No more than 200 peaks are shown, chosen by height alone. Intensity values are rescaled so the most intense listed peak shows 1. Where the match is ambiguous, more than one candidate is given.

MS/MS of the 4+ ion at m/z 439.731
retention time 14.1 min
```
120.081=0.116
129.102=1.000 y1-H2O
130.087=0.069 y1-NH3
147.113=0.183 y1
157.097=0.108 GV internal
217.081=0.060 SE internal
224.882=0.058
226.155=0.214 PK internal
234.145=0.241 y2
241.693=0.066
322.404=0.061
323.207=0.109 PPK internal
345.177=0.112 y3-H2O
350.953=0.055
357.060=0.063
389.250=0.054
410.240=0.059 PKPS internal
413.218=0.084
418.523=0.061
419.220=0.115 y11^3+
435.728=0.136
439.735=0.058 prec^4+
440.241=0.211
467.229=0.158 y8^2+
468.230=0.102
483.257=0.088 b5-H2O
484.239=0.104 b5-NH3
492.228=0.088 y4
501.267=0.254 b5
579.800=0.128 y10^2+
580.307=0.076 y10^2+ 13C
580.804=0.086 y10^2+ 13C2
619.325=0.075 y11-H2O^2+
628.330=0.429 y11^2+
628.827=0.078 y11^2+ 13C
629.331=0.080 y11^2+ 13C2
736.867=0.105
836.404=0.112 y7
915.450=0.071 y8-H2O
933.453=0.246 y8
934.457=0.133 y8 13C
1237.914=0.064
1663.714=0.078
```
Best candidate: KGVSEPPKPSKEEESK
Match confidence: 0.90
Formula: C75H126N20O28
Calculated mass: 1754.9050 Da
Explained intensity: 78%
Cleavages seen: 7 of 15
Source protein: SRP54-type proteins GTP-binding domain-containing protein (AXG93_2374s1200, A0A176WI44)
Protein positions: 250-265
Precursor neutral mass: 1754.895 Da

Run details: Source species: Marchantia polymorpha. Cleaved with trypsin. The peptide ions were fragmented by HCD; the mass spectrometer was Orbitrap Exploris 480.